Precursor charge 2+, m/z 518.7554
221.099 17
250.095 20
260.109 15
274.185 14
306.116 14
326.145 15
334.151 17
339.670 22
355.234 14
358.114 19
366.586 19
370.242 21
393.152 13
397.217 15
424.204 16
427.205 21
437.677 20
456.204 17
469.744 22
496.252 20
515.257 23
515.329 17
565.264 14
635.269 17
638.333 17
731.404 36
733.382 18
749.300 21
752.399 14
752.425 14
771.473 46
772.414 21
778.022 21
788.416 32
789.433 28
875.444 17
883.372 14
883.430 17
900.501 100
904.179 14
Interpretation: (pyro)-EHGSELNLR [about even, 45%]
Measured neutral mass: 1035.496 Da
Labelled peaks: 221.099 [a2], 306.116 [b3], 393.152 [b4], 515.329 [y4], 635.269 [b6], 731.404 [y6], 788.416 [y7]

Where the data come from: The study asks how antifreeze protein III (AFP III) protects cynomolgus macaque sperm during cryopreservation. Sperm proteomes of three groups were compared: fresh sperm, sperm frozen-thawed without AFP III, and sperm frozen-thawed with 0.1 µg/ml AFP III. The sample: organism: Macaca fascicularis; material: sperm. Digestion: trypsin. The peptides were measured on timsTOF Pro.